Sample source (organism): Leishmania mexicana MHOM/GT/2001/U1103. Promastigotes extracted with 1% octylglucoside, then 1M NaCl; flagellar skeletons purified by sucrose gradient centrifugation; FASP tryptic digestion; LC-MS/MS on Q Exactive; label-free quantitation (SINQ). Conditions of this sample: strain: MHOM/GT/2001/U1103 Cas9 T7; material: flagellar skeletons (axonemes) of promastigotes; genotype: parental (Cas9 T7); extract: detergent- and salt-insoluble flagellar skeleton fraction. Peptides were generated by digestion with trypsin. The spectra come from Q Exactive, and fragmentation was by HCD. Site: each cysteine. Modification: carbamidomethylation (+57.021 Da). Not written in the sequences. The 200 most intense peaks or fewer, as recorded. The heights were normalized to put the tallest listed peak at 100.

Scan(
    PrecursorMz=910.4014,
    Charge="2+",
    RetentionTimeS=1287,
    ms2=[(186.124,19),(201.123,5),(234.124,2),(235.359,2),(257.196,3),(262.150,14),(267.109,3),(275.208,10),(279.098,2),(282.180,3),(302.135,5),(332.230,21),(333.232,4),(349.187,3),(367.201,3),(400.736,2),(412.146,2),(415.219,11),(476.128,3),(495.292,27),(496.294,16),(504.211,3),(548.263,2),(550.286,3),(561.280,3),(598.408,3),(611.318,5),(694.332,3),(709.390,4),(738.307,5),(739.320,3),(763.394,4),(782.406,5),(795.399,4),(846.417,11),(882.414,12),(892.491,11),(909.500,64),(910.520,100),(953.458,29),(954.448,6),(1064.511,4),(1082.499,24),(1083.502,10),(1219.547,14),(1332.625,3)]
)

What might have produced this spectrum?
GAEDDLHEASTTTTESR (confident)

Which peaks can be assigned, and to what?
y2 +SR = 262.150, y6 = 694.332, y7 +T = 795.399, y8 +S = 882.414, y9 +A = 953.458, y10 +E = 1082.499, y11 +H = 1219.547, y12 +L = 1332.625, b7 = 738.307, b10-H2O²⁺ = 504.211, y10 iso1 = 1083.502

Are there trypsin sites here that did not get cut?
Count: 0.

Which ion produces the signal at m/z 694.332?
The signal at m/z 694.332 is annotated y6: the last 6 residues (TTTESR), charge 1+.

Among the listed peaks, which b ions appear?
b7.